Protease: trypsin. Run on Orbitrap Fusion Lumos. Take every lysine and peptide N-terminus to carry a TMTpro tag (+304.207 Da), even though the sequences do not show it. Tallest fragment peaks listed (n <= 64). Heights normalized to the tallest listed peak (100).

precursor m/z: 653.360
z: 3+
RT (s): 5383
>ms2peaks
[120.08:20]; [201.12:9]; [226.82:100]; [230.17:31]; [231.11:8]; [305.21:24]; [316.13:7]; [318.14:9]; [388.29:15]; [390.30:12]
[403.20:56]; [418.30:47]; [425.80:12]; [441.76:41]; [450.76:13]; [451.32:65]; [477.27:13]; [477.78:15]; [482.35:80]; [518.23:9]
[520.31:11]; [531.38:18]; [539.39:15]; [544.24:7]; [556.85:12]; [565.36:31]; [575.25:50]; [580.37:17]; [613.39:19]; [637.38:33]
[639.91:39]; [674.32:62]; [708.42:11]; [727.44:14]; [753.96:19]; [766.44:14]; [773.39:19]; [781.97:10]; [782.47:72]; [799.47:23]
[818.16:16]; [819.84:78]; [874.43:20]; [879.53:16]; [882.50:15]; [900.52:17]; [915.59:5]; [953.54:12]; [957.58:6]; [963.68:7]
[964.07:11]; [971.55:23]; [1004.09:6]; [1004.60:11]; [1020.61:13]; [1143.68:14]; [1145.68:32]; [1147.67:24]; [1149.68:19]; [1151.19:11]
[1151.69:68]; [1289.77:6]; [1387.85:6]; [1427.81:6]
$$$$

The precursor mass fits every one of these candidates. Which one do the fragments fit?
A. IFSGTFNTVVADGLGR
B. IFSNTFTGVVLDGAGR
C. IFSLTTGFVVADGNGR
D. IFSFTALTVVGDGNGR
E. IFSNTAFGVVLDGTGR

D, that is, IFSFTALTVVGDGNGR.

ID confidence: near certain, 99%
Identified fragments: y7 674.32, y4 403.20, y6 575.25, b1 418.30, b2 565.36, whole tag 305.21, b6 971.55, b4 799.47, F immonium 120.08, y9 874.43, y8 773.39, b5 900.52, b5-H2O 882.50, a1 390.30, b6-H2O 953.54, y5 518.23